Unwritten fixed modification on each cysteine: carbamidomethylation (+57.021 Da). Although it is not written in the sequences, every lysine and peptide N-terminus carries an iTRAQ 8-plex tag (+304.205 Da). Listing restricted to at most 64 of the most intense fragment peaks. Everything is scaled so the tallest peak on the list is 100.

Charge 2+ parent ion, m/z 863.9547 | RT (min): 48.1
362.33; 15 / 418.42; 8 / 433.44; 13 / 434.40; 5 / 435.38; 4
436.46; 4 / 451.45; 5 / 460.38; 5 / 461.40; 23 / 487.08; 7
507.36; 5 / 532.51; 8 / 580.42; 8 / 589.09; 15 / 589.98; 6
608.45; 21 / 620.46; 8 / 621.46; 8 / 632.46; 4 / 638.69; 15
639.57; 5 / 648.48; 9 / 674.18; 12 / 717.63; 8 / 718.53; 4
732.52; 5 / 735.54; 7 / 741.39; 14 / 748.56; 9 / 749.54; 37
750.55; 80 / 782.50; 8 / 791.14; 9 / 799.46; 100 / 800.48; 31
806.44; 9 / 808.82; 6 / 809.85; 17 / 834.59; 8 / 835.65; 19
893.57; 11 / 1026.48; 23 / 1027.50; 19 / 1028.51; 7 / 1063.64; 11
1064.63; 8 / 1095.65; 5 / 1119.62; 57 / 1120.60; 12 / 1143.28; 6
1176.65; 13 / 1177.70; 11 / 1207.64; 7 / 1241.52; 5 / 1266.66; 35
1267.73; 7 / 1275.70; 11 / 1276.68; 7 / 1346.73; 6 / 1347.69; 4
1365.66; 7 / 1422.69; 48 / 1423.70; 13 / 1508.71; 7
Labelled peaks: 632.46 y5 | 893.57 y7 | 1119.62 y9 | 1266.66 y10 | 1365.66 y11 | 362.33 b1 | 461.40 b2 | 608.45 b3 | 834.59 b5 | 1095.65 b7 | 791.14 b11++ | 433.44 a2 | 580.42 a3 | 1120.60 y9 13C | 1267.73 y10 13C
Rank 1: GVFPENFTERVQ
Conf.: almost certain, 99%
PTMs: only the fixed ones; Calculated mass: 1725.8993 Da; Precursor mass error: -2.6 ppm; Bonds covered: 6 of 11; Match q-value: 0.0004; Observed mass: 1725.895 Da; Order not shown by the fragments: P4-E5, N6-F7, T8-V11

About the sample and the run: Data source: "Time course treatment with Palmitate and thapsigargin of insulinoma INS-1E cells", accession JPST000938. This sample is of Rattus rattus origin. Recorded for this sample: material: INS-1E insulinoma cells; strain: INS-1E. The digesting enzyme was trypsin. Instrument: LTQ Orbitrap Velos (fragmentation by CID). Fragments were measured at unit resolution, so match them within 0.5 m/z.